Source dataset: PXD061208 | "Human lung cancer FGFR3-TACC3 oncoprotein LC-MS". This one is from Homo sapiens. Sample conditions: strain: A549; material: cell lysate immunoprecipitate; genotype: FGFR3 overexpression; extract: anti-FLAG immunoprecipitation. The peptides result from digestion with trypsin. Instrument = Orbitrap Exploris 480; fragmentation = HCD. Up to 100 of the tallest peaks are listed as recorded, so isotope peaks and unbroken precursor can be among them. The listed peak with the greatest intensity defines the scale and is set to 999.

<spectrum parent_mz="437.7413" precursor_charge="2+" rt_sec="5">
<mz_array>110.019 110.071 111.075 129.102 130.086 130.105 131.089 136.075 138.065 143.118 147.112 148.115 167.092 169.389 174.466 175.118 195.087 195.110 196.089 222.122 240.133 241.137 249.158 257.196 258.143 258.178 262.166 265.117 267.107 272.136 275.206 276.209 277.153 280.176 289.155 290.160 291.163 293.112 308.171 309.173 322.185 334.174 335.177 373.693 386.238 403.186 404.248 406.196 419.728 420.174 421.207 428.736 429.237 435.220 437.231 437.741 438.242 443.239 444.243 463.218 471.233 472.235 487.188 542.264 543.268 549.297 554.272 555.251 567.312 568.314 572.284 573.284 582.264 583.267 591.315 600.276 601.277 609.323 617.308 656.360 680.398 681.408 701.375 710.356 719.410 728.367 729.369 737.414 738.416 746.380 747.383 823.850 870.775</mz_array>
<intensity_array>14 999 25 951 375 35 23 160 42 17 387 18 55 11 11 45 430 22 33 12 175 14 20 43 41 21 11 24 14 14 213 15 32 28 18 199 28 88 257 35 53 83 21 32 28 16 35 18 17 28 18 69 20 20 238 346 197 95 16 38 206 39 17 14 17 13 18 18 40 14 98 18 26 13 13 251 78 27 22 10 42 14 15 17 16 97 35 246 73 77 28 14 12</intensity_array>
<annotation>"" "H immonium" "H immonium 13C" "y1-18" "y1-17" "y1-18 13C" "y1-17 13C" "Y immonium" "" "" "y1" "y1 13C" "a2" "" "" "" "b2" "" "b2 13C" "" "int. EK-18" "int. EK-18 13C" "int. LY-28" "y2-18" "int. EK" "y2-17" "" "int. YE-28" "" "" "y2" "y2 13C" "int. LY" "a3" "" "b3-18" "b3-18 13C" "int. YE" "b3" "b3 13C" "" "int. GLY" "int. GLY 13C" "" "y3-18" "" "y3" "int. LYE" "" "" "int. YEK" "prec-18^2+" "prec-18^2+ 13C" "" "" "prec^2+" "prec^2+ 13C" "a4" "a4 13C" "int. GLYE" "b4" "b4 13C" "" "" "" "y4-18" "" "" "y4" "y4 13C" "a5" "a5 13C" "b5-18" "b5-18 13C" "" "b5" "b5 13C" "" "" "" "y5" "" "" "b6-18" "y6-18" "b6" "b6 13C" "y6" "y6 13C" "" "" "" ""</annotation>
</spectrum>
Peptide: HGLYEKK - 99%
PTMs: none; Theoretical neutral mass: 873.4709 Da; Error: -3.2 ppm; From protein: Small ribosomal subunit protein eS24 (RPS24, P62847); Location: 94-100; Organism: Homo sapiens